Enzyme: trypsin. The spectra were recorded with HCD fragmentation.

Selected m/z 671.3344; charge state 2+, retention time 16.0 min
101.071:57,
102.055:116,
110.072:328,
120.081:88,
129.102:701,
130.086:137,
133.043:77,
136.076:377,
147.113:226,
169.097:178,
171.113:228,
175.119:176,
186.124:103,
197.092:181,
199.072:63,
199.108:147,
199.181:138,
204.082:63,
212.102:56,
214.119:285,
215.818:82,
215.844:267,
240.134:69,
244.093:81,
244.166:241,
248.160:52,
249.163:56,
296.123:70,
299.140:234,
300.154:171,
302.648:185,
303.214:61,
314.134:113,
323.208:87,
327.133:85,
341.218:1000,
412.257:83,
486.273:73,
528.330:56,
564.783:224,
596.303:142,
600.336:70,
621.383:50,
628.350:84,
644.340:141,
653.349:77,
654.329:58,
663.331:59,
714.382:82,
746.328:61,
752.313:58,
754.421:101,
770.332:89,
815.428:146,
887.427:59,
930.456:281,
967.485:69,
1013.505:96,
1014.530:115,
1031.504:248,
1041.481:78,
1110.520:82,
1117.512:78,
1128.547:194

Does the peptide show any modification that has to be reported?
No, none to report.

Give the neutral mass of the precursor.
The expression (m/z − 1.00728) × 2 evaluates to 1340.654 Da.

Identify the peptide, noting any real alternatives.
VNPTDTNSTAPPK
How sure: 99%

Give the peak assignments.
341.218: y3, 129.102: y1-H2O, 214.119: b2, 930.456: y9, 1031.504: y10, 244.166: y2, 147.113: y1, 564.783: y11++, 1128.547: y11, 197.092: b2-NH3, 815.428: y8, 130.086: y1-NH3, 314.134: internal PTD, 186.124: a2, 323.208: y3-H2O, 412.257: y4, 714.382: y7, 296.123: internal PTD-H2O, 600.336: y6

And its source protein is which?
Protein transport protein sec24c (EmuJ_001144800, A0A068YNR7), residues 443 to 455.